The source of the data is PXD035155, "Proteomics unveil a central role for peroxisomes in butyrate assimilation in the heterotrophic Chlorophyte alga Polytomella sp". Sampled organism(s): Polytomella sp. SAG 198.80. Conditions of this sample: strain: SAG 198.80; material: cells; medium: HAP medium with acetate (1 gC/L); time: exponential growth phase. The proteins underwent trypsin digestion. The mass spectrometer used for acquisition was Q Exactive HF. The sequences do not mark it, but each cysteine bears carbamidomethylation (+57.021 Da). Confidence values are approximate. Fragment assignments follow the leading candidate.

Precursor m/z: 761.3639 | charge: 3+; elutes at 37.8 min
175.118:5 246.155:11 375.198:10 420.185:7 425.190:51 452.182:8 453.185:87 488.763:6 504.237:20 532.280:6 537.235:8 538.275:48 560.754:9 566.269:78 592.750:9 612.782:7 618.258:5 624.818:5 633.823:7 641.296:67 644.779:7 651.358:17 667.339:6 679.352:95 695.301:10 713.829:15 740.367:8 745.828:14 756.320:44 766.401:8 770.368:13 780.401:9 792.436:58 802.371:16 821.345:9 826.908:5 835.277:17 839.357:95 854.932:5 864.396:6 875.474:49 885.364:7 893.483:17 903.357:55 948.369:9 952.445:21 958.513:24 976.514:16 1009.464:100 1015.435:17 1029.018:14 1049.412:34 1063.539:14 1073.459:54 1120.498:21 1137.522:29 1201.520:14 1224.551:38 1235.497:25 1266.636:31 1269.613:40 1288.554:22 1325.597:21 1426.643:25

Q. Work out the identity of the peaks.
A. [(175.118, "y1 +R"), (246.155, "y2 +A"), (375.198, "y3 +E"), (504.237, "y4 +E"), (641.296, "y5 +H"), (756.320, "y6 +D"), (903.357, "y7 +M(+15.99)"), (452.182, "y7²⁺"), (1073.459, "y9 +GI"), (537.235, "y9²⁺"), (1201.520, "y10 +Q"), (1288.554, "y11 +S"), (644.779, "y11²⁺"), (695.301, "y12²⁺ +T"), (745.828, "y13²⁺ +T"), (802.371, "y14²⁺ +L"), (453.185, "b4"), (566.269, "b5 +I"), (679.352, "b6 +I"), (792.436, "b7 +L"), (893.483, "b8 +T"), (1266.636, "b12"), (633.823, "b12²⁺"), (839.357, "y7-CH4SO"), (420.185, "y7-CH4SO²⁺"), (952.445, "y8-CH4SO"), (1009.464, "y9-CH4SO"), (1137.522, "y10-CH4SO"), (592.750, "y10-NH3²⁺"), (1224.551, "y11-CH4SO"), (612.782, "y11-CH4SO²⁺"), (1325.597, "y12-CH4SO"), (1426.643, "y13-CH4SO"), (713.829, "y13-CH4SO²⁺"), (770.368, "y14-CH4SO²⁺"), (875.474, "b8-H2O"), (976.514, "b9-H2O"), (488.763, "b9-H2O²⁺"), (1063.539, "b10-H2O"), (532.280, "b10-H2O²⁺"), (624.818, "b12-H2O²⁺"), (425.190, "a4"), (538.275, "a5"), (651.358, "a6")]

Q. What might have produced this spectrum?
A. (-17.03)-QFGHIILTTSQGIM(+15.99)DHEEAR
Reliability: firm
Close rivals: nothing close

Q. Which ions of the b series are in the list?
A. b4, b5, b6, b7, b8 and b12.